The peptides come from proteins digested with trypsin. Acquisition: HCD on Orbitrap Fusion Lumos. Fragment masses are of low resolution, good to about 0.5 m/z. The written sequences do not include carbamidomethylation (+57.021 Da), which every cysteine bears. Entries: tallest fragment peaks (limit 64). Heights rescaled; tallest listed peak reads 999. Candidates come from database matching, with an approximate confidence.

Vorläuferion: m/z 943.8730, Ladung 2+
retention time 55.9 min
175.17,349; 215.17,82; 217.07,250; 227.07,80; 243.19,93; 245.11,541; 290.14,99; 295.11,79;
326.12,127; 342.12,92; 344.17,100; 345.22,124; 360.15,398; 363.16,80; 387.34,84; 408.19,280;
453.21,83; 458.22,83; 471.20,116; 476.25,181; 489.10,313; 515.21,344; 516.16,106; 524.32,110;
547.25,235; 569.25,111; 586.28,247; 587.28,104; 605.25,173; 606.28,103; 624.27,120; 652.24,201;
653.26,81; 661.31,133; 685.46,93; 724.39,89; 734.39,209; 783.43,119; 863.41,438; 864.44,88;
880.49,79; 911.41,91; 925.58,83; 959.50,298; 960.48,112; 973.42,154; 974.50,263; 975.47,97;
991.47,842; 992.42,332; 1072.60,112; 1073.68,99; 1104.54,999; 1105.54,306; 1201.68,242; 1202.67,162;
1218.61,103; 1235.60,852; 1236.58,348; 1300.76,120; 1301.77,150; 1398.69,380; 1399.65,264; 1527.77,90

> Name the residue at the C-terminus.
Arginine, i.e. R.

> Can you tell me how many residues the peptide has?
Residues: 14.

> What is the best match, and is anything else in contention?
- DEDEYMIQEEEWDR, probability 99%

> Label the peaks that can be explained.
  1104.54 y8
  1235.60 y9
  991.47 y7
  245.11 b2
  863.41 y6
  360.15 b3
  1398.69 y10
  175.17 y1
  1236.58 y9 isotope
  992.42 y7 isotope
  489.10 b4
  1105.54 y8 isotope
  1399.65 y10 isotope
  217.07 a2
  734.39 y5
  652.24 b5
  476.25 y3
  605.25 y4
  973.42 y7-H2O
  624.27 a5
  783.43 b6
  471.20 b4-H2O
  290.14 y2
  342.12 b3-H2O
  1527.77 y11
  864.44 y6 isotope
  458.22 y3-H2O
  653.26 b5 isotope
  227.07 b2-H2O

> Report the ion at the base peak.
m/z 1104.54 is identified as y8, representing the last 8 residues (IQEEEWDR), charge 1+.

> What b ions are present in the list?
b2, b3, b4, b5 and b6.